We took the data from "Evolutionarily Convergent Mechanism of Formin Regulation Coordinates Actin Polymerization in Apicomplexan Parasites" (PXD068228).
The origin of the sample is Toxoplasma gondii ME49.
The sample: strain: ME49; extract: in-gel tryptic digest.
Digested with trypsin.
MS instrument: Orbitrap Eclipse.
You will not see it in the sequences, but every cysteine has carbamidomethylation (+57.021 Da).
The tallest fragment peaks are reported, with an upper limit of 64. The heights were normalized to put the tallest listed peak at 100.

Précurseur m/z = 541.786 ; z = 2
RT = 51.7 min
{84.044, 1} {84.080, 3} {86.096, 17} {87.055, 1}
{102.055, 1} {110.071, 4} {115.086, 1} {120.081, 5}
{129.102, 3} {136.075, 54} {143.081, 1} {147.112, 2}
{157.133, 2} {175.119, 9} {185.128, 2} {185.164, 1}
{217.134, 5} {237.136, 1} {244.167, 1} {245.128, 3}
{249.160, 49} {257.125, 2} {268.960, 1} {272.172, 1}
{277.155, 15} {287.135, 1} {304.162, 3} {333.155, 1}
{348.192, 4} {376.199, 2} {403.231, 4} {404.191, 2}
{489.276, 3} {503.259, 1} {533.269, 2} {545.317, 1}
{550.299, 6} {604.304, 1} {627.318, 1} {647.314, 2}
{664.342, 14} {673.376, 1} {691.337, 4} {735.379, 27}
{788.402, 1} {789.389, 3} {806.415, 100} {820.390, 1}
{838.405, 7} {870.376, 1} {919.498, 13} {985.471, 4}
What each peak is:
  84.044 E-H2O immonium
  86.096 L/I immonium
  87.055 N immonium
  102.055 E immonium
  115.086 internal AA-CO
  120.081 F immonium
  136.075 Y immonium
  143.081 internal AA
  157.133 internal LA-CO
  175.119 y1
  185.128 internal LA
  249.160 a2
  257.125 internal AAN
  277.155 b2
  287.135 y2-NH3
  304.162 y2
  333.155 internal ANF
  348.192 b3
  403.231 y3
  404.191 internal AANF
  533.269 b5
  550.299 y4
  647.314 y5-NH3
  664.342 y5
  735.379 y6
  788.402 y7-H2O
  789.389 y7-NH3
  806.415 y7
  919.498 y8
Call: YLAANFVER
Posterior probability: 99%
Modified residues: none
Elemental formula: C50H75N13O14
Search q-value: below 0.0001
Protein: DEAD/DEAH box helicase domain-containing protein (TGME49_294350, A0A125YTI6)
Residues: 1441-1449
Protein's organism: Toxoplasma gondii
Observed mass: 1081.557 Da
Order taken from the database: none